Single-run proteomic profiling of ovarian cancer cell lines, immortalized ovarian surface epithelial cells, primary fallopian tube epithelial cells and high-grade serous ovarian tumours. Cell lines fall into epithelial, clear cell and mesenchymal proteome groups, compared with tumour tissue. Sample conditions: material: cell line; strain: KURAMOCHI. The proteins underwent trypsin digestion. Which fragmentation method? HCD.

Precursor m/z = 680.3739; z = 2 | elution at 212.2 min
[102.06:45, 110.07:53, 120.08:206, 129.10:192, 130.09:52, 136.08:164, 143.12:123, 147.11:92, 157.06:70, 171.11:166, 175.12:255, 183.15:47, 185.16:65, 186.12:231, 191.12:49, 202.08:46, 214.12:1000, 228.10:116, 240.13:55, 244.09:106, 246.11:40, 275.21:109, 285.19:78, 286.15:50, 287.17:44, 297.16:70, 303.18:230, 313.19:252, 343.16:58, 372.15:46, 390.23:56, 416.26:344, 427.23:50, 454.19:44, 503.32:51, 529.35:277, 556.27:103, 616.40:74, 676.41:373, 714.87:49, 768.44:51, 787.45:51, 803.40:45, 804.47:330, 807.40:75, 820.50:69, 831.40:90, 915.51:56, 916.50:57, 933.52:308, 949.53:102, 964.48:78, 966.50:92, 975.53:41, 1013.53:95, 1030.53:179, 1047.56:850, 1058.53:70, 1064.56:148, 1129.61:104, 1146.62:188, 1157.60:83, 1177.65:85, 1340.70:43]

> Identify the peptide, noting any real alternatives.
[Carbamyl]-GIVNEQFLLQR
Estimated probability: 99%
Could also be: none close

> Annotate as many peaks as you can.
102.06 immonium E; 120.08 immonium F; 175.12 y1; 186.12 a2; 214.12 b2; 244.09 NE internal; 285.19 a3; 286.15 y2-NH3; 303.18 y2; 313.19 b3; 343.16 VNE internal; 372.15 NEQ internal; 416.26 y3; 427.23 b4; 529.35 y4; 556.27 b5; 676.41 y5; 787.45 y6-NH3; 803.40 a7; 804.47 y6; 831.40 b7; 915.51 y7-H2O; 933.52 y7; 1030.53 y8-NH3; 1047.56 y8; 1129.61 y9-NH3; 1146.62 y9

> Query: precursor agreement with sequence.
The calculated value is m/z 680.3726, and the resulting error is +1.9 ppm.

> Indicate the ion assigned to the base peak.
The annotation at m/z 214.12 is b2, which stands for the first 2 residues (GI), charge 1+.

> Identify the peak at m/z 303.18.
The peak at m/z 303.18 belongs to y2, i.e. the last 2 residues (QR), charge 1+.

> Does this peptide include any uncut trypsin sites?
None were missed.